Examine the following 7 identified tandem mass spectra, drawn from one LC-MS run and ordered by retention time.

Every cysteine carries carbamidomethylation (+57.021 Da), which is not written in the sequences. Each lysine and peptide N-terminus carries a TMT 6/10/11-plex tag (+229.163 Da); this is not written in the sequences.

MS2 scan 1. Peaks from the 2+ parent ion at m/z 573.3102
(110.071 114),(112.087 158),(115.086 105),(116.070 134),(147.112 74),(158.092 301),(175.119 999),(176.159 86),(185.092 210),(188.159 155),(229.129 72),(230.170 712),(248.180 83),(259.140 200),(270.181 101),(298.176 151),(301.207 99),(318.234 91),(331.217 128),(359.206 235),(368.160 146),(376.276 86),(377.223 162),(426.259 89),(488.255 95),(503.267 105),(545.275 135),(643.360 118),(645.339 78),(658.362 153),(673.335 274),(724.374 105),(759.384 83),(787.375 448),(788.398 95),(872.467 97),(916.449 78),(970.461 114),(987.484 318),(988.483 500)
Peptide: EQ(deam)GQNLAR
Posterior probability: 99%
Molecular formula: C44[13C]4H81N14[15N]O17
Labelled peaks:
(110.071 114) = unknown,(112.087 158) = imm R-NH3,(115.086 105) = unknown,(116.070 134) = unknown,(147.112 74) = unknown,(158.092 301) = y1-NH3+,(175.119 999) = y1+,(176.159 86) = unknown,(185.092 210) = unknown,(188.159 155) = unknown,(229.129 72) = y2-NH3+,(230.170 712) = intact tag,(248.180 83) = unknown,(259.140 200) = unknown,(270.181 101) = unknown,(298.176 151) = unknown,(301.207 99) = unknown,(318.234 91) = unknown,(331.217 128) = a1+,(359.206 235) = unknown,(368.160 146) = unknown,(376.276 86) = unknown,(377.223 162) = unknown,(426.259 89) = unknown,(488.255 95) = b2+,(503.267 105) = unknown,(545.275 135) = b3+,(643.360 118) = unknown,(645.339 78) = a4+,(658.362 153) = y6+,(673.335 274) = b4+,(724.374 105) = unknown,(759.384 83) = a5+,(787.375 448) = b5+,(788.398 95) = unknown,(872.467 97) = unknown,(916.449 78) = unknown,(970.461 114) = unknown,(987.484 318) = unknown,(988.483 500) = unknown

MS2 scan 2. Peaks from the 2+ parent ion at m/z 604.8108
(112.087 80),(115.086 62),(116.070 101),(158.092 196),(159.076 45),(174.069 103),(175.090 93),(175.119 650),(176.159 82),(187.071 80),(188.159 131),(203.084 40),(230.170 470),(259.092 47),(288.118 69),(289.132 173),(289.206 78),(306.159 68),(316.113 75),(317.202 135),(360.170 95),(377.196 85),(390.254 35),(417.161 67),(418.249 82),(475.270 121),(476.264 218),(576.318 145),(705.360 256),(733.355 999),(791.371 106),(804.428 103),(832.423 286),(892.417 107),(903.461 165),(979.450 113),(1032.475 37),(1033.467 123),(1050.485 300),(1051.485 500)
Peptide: STGEEVAMR
Posterior probability: 99%
Molecular formula: C46[13C]4H86N13[15N]O18S | Organism: Homo sapiens
Labelled peaks:
(112.087 80) = imm R-NH3,(115.086 62) = unknown,(116.070 101) = unknown,(158.092 196) = y1-NH3+,(159.076 45) = TG internal,(174.069 103) = unknown,(175.090 93) = AM-CO internal,(175.119 650) = y1+,(176.159 82) = unknown,(187.071 80) = GE internal,(188.159 131) = unknown,(203.084 40) = AM internal,(230.170 470) = intact tag,(259.092 47) = EE internal,(288.118 69) = TGE internal,(289.132 173) = y2-NH3+,(289.206 78) = a1+,(306.159 68) = y2+,(316.113 75) = GEE internal,(317.202 135) = b1+,(360.170 95) = y3-NH3+,(377.196 85) = y3+,(390.254 35) = a2+,(417.161 67) = TGEE internal,(418.249 82) = b2+,(475.270 121) = b3+,(476.264 218) = y4+,(576.318 145) = unknown,(705.360 256) = a5+,(733.355 999) = b5+,(791.371 106) = y7+,(804.428 103) = a6+,(832.423 286) = b6+,(892.417 107) = y8+,(903.461 165) = b7+,(979.450 113) = unknown,(1032.475 37) = unknown,(1033.467 123) = unknown,(1050.485 300) = unknown,(1051.485 500) = unknown

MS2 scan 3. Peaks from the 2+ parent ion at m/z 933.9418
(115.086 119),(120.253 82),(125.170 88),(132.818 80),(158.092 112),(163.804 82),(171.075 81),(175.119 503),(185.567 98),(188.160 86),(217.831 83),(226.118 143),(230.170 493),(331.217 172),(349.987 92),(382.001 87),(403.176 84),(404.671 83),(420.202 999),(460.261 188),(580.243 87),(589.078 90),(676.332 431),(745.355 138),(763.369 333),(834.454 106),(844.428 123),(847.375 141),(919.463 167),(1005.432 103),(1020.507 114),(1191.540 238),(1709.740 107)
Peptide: TETDSVGTPQSN(deam)GGMR
Posterior probability: 99%
Molecular formula: C71[13C]4H124N21[15N]O31S | Organism: Homo sapiens
Labelled peaks:
(115.086 119) = unknown,(120.253 82) = unknown,(125.170 88) = unknown,(132.818 80) = unknown,(158.092 112) = y1-NH3+,(163.804 82) = unknown,(171.075 81) = unknown,(175.119 503) = y1+,(185.567 98) = unknown,(188.160 86) = unknown,(217.831 83) = unknown,(226.118 143) = PQ internal,(230.170 493) = intact tag,(331.217 172) = b1+,(349.987 92) = unknown,(382.001 87) = unknown,(403.176 84) = y4-NH3+,(404.671 83) = unknown,(420.202 999) = y4+,(460.261 188) = b2+,(580.243 87) = unknown,(589.078 90) = unknown,(676.332 431) = b4+,(745.355 138) = b5-H2O+,(763.369 333) = b5+,(834.454 106) = unknown,(844.428 123) = b6-H2O+,(847.375 141) = y8+,(919.463 167) = b7+,(1005.432 103) = y10+,(1020.507 114) = b8+,(1191.540 238) = y12+,(1709.740 107) = unknown

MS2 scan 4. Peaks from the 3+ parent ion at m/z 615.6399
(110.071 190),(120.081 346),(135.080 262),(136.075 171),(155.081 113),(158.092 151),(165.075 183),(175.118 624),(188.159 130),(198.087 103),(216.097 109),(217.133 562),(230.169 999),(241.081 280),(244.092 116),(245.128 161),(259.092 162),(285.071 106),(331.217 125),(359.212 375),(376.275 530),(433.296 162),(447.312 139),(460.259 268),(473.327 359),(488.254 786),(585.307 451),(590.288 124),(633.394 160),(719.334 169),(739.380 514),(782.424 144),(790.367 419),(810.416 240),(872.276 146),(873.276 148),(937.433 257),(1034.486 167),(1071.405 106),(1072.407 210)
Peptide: EEPPGAPFAENTAER as its M+1 isotope
Posterior probability: 99%
Molecular formula: C77[13C]4H123N20[15N]O28 | Organism: Homo sapiens
Labelled peaks:
(110.071 190) = unknown,(120.081 346) = imm F,(135.080 262) = unknown,(136.075 171) = unknown,(155.081 113) = PG internal,(158.092 151) = y1-NH3+,(165.075 183) = unknown,(175.118 624) = y1+,(188.159 130) = unknown,(198.087 103) = NT-H2O internal,(216.097 109) = NT internal,(217.133 562) = PF-CO internal,(230.169 999) = intact tag,(241.081 280) = unknown,(244.092 116) = EN internal,(245.128 161) = PF internal,(259.092 162) = unknown,(285.071 106) = unknown,(331.217 125) = a1+,(359.212 375) = b1+,(376.275 530) = unknown,(433.296 162) = unknown,(447.312 139) = unknown,(460.259 268) = a2+,(473.327 359) = unknown,(488.254 786) = b2+,(585.307 451) = b3+,(590.288 124) = y5+,(633.394 160) = unknown,(719.334 169) = y6+,(739.380 514) = b5+,(782.424 144) = a6+,(790.367 419) = y7+,(810.416 240) = b6+,(872.276 146) = unknown,(873.276 148) = unknown,(937.433 257) = y8+,(1034.486 167) = y9+,(1071.405 106) = unknown,(1072.407 210) = unknown

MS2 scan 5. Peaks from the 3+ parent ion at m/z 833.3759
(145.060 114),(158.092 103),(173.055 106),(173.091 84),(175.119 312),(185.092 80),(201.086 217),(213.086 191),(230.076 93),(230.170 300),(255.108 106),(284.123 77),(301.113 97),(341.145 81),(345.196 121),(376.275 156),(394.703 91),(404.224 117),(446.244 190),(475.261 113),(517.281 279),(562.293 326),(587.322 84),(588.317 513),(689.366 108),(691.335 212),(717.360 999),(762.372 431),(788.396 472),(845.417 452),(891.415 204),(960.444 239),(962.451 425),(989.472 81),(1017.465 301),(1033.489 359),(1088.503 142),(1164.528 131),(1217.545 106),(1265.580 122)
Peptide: SEAAEAGN(deam)GAETM(ox)AAEAESAQTR
Posterior probability: 99%
Molecular formula: C95[13C]4H161N28[15N]O44S | Organism: Homo sapiens
Labelled peaks:
(145.060 114) = GN(deam)-CO internal,(158.092 103) = y1-NH3+,(173.055 106) = GN(deam) internal,(173.091 84) = EA-CO internal,(175.119 312) = y1+,(185.092 80) = unknown,(201.086 217) = EA internal,(213.086 191) = unknown,(230.076 93) = GN(deam)G internal,(230.170 300) = intact tag,(255.108 106) = unknown,(284.123 77) = unknown,(301.113 97) = AGN(deam)G internal,(341.145 81) = unknown,(345.196 121) = unknown,(376.275 156) = unknown,(394.703 91) = unknown,(404.224 117) = y3+,(446.244 190) = b2+,(475.261 113) = y4+,(517.281 279) = b3+,(562.293 326) = y5+,(587.322 84) = unknown,(588.317 513) = b4+,(689.366 108) = a5+,(691.335 212) = y6+,(717.360 999) = b5+,(762.372 431) = y7+,(788.396 472) = b6+,(845.417 452) = b7+,(891.415 204) = y8+,(960.444 239) = b8+,(962.451 425) = y9+,(989.472 81) = a9+,(1017.465 301) = b9+,(1033.489 359) = y10+,(1088.503 142) = b10+,(1164.528 131) = unknown,(1217.545 106) = b11+,(1265.580 122) = unknown

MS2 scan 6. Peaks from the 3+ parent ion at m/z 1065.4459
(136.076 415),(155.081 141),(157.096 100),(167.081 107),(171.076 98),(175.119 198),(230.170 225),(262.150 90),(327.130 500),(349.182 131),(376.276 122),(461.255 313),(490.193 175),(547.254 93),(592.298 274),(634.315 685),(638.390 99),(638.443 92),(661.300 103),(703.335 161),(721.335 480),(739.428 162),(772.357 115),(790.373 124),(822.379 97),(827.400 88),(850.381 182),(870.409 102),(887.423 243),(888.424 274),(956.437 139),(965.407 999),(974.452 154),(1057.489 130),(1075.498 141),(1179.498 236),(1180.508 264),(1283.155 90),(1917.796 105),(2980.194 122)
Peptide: SGSMEEDVDTSPGGDYYTSPSS(ph)PTSSSR as its M+2 isotope
Posterior probability: 99%
Molecular formula: C124[13C]4H196N32[15N]O58PS | Organism: Homo sapiens
Labelled peaks:
(136.076 415) = imm Y,(155.081 141) = PG internal,(157.096 100) = unknown,(167.081 107) = unknown,(171.076 98) = unknown,(175.119 198) = y1+,(230.170 225) = intact tag,(262.150 90) = y2+,(327.130 500) = PGGD internal,(349.182 131) = y3+,(376.276 122) = unknown,(461.255 313) = b3+,(490.193 175) = PGGDY internal,(547.254 93) = unknown,(592.298 274) = b4+,(634.315 685) = y6+,(638.390 99) = unknown,(638.443 92) = unknown,(661.300 103) = unknown,(703.335 161) = unknown,(721.335 480) = b5+,(739.428 162) = unknown,(772.357 115) = unknown,(790.373 124) = y8-H3PO4+,(822.379 97) = a6+,(827.400 88) = unknown,(850.381 182) = b6+,(870.409 102) = unknown,(887.423 243) = y9-H3PO4+,(888.424 274) = y9-H3PO4+ iso1,(956.437 139) = unknown,(965.407 999) = b7+,(974.452 154) = y10-H3PO4+,(1057.489 130) = unknown,(1075.498 141) = y11-H3PO4+,(1179.498 236) = b9+,(1180.508 264) = b9+ iso1,(1283.155 90) = unknown,(1917.796 105) = unknown,(2980.194 122) = unknown

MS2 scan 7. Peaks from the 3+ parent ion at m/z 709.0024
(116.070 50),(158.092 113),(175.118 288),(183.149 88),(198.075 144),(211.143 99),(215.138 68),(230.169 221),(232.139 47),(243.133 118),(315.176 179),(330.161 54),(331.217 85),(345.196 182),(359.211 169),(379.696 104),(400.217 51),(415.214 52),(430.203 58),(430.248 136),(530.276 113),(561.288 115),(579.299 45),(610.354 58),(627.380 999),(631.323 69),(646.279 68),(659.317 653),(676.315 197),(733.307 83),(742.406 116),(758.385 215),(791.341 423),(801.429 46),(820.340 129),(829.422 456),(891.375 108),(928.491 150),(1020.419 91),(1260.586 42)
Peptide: N(deam)GQEVAVLEASSSEDM(ox)GR
Posterior probability: 90%
Molecular formula: C82[13C]4H142N23[15N]O36S | Organism: Homo sapiens
Labelled peaks:
(116.070 50) = unknown,(158.092 113) = y1-NH3+,(175.118 288) = y1+,(183.149 88) = unknown,(198.075 144) = unknown,(211.143 99) = unknown,(215.138 68) = unknown,(230.169 221) = intact tag,(232.139 47) = y2+,(243.133 118) = unknown,(315.176 179) = y3-CH4SO+,(330.161 54) = unknown,(331.217 85) = unknown,(345.196 182) = b1+,(359.211 169) = unknown,(379.696 104) = unknown,(400.217 51) = unknown,(415.214 52) = unknown,(430.203 58) = y4-CH4SO+,(430.248 136) = unknown,(530.276 113) = b3+,(561.288 115) = unknown,(579.299 45) = unknown,(610.354 58) = unknown,(627.380 999) = unknown,(631.323 69) = a4+,(646.279 68) = y6-CH4SO+,(659.317 653) = b4+,(676.315 197) = unknown,(733.307 83) = y7-CH4SO+,(742.406 116) = unknown,(758.385 215) = b5+,(791.341 423) = unknown,(801.429 46) = a6+,(820.340 129) = y8-CH4SO+,(829.422 456) = b6+,(891.375 108) = y9-CH4SO+,(928.491 150) = b7+,(1020.419 91) = y10-CH4SO+,(1260.586 42) = unknown

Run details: This sample is of Homo sapiens origin. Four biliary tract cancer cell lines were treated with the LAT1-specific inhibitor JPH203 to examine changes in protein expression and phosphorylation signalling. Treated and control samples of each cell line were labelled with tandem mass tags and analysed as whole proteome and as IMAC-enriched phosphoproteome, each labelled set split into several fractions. Cells treated with JPH203 for 1 day; proteins digested, TMT-labelled, phosphopeptides enriched by immobilized metal affinity chromatography (IMAC) or whole proteome analysed; fractionated; LC-MS/MS on Q Exactive with MS2-based TMT quantitation. Experimental condition: strain: KKU-100; material: biliary tract cancer cells; extract: whole proteome. The digestion used trypsin. Spectra from Q Exactive.